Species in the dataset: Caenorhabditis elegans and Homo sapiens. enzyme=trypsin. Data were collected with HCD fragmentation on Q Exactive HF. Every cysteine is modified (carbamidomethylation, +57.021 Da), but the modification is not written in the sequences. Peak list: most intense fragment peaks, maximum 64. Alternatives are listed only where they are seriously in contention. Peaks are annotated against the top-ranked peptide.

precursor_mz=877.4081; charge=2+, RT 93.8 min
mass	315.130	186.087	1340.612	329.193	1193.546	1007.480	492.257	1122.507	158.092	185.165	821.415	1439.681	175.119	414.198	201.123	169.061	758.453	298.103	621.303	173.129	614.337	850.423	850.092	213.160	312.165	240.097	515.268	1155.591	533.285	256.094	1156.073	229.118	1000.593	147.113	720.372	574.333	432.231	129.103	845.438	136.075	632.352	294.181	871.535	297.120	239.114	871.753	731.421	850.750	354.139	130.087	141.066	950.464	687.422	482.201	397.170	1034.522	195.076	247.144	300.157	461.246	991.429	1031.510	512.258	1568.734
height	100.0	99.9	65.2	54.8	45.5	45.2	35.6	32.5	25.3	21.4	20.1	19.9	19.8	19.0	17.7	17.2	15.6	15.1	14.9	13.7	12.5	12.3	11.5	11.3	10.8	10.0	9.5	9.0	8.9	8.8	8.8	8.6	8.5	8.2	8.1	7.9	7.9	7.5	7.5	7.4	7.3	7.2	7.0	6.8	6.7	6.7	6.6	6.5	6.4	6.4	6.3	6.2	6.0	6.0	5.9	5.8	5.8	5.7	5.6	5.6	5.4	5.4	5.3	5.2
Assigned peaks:
m/z 315.130: b3
m/z 186.087: b2
m/z 1340.612: y12
m/z 329.193: y3
m/z 1193.546: y11
m/z 1007.480: y9
m/z 492.257: y4
m/z 1122.507: y10
m/z 158.092: a2
m/z 821.415: y7
m/z 1439.681: y13
m/z 175.119: y1
m/z 414.198: b4
m/z 201.123: internal TV
m/z 169.061: b2-NH3
m/z 298.103: b3-NH3
m/z 621.303: y5
m/z 173.129: internal TV-CO
m/z 312.165: y3-NH3
m/z 229.118: internal EV
m/z 720.372: y6
m/z 136.075: immonium Y
m/z 297.120: b3-H2O
m/z 950.464: y8
m/z 397.170: b4-NH3
m/z 247.144: internal VF
m/z 300.157: internal AEV
m/z 1568.734: y14
Sequence: NAEVFAN[+0.9840]GETVEYPGR, probability 0.99
Modified residues: deamidation on N7
Elemental formula: C76H112N20O28
Monoisotopic mass: 1752.7955 Da
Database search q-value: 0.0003
From protein: Dehydrogenase/reductase SDR family member 1 (dhs-9, Q9N538)